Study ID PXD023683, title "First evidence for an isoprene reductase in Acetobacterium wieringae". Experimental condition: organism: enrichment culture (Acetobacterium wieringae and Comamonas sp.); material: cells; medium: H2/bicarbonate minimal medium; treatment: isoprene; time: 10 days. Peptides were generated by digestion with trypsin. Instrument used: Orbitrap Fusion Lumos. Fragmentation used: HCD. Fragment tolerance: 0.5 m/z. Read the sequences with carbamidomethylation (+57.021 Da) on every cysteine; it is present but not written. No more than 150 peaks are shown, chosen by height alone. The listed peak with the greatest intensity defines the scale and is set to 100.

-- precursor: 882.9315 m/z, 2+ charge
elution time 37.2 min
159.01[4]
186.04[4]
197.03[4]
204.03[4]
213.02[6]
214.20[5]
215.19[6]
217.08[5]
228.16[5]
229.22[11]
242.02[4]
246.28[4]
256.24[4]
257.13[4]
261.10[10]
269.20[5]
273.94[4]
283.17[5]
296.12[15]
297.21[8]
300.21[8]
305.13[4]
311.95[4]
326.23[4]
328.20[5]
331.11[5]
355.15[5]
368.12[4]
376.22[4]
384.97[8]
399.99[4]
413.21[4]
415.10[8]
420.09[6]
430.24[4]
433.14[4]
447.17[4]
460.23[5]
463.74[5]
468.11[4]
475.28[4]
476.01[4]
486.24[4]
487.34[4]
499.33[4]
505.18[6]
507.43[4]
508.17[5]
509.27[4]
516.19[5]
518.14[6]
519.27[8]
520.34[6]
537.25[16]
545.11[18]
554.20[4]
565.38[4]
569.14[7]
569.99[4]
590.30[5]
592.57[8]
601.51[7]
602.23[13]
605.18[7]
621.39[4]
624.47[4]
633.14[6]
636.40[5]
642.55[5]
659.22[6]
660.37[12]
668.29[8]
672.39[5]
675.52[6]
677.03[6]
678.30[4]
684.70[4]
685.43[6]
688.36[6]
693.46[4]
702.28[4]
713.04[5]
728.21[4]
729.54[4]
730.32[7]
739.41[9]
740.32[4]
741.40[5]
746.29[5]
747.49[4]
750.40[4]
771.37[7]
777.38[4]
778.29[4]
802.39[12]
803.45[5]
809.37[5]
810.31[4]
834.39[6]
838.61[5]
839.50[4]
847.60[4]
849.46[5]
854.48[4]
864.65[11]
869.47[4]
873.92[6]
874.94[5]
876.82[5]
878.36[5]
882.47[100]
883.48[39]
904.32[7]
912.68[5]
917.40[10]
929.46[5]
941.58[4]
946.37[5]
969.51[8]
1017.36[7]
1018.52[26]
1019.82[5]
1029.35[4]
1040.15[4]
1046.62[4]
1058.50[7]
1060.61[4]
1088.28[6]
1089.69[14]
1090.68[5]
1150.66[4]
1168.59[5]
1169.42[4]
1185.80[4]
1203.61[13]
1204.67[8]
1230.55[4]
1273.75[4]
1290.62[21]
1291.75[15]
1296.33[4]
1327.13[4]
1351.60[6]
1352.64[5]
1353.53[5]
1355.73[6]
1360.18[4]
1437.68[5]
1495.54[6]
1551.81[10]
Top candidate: AAAGGFSNATDAADWLVK
Conf.: 0.99
Runners-up: none close
Modified residues: none
Formula: C78H117N21O26
Mass error: +0.3 ppm
Share of listed intensity explained: 25%
Cleavages seen: 11 of 17
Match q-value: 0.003
Peak annotations: immonium W at 159.01; a3 at 186.04; y2-H2O at 228.16; y2 at 246.28; a5 at 300.21; b5 at 328.20; a6 at 447.17; b6 at 475.28; y4 or y10++ at 545.11; y11++ at 602.23; b8-NH3 at 659.22; y5 at 660.37; b9-NH3 at 730.32; y7 at 802.39; y7 isotope at 803.45; y17++ at 847.60; parent-H2O++ at 873.92; y8 at 917.40; b11-NH3 at 946.37; y9 at 1018.52; y10 at 1089.69; y10 isotope at 1090.68; y11 at 1203.61; y11 isotope at 1204.67; y12 at 1290.62; y12 isotope at 1291.75; y13 at 1437.68; y15 at 1551.81